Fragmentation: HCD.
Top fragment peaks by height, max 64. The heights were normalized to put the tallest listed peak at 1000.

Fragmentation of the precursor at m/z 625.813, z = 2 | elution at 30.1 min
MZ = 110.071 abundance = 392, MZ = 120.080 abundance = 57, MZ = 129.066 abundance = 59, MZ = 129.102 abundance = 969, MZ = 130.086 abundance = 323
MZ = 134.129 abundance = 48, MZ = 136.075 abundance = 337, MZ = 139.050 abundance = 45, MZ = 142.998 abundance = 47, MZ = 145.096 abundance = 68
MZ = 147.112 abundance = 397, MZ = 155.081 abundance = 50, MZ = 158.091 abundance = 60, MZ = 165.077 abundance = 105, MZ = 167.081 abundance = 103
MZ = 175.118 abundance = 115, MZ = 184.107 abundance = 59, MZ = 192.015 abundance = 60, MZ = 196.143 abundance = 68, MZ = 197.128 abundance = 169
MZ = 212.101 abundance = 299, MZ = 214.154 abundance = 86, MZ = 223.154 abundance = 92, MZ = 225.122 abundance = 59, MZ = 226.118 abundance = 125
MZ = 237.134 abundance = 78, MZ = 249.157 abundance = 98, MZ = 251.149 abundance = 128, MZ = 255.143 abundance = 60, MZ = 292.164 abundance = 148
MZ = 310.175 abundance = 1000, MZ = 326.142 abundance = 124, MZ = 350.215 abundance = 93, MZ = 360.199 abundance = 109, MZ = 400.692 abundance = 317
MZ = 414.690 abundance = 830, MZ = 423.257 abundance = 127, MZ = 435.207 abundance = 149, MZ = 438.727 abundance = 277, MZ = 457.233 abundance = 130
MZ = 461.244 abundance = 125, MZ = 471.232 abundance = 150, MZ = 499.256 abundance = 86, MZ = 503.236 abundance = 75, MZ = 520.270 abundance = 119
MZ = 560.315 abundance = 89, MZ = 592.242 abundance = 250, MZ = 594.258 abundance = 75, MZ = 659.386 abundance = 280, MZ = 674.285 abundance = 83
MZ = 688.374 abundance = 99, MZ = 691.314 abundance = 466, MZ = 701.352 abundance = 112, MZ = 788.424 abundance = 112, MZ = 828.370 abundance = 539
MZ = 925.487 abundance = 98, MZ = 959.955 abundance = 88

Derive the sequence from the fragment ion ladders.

For the precursor at m/z 625.813 in charge state 2+, the neutral mass is 1249.611 Da.

Stepping through the y ions from the C-terminus, beginning from water plus a proton (19.018):
y1 147.112: +128.094 = K
y2 310.175: +163.063 = Y
y3 423.257: +113.082 = L/I
y4 560.315: +137.058 = H
y5 659.386: +99.071 = V
y6 788.424: +129.038 = E
y7 925.487: +137.063 = H
From: last y ion; to: whole peptide (MH+); difference: 325.13 = an open gap

b ladder from the N-terminus, baseline proton = 1.007:
b2 212.101: +211.094 = possibly N + P (order not shown)
b3 326.142: +114.041 = N
b5 592.242: +266.100 = possibly E + H (order not shown)
b6 691.314: +99.072 = V
b7 828.370: +137.056 = H
Last b ion to whole peptide (MH+, less water): 404.24 = an open gap

That gives <211.094>NHEVHLYK; these steps do not settle the rest. I and L are not distinguished.

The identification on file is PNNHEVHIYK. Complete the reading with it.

211.094: PN, 211.096 by calculation
Total: 1249.620 Da calculated, 1249.611 Da from the precursor.

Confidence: 99%
Peak identities:
y2: 310.18
y1-H2O: 129.10
b7++: 414.69
b7: 828.37
b6: 691.31
y1: 147.11
imm. H: 110.07
imm. Y: 136.08
y1-NH3: 130.09
b2: 212.10
y5: 659.39
b5: 592.24
b8++: 471.23
y2-H2O: 292.16
int(HI): 251.15
y3: 423.26
b3: 326.14
y8++: 520.27
y6: 788.42
y7: 925.49
int(VHI): 350.22
int(HI-CO): 223.15
y4: 560.32
b6-NH3: 674.29
int(VH): 237.13
int(HEVH): 503.24
a2: 184.11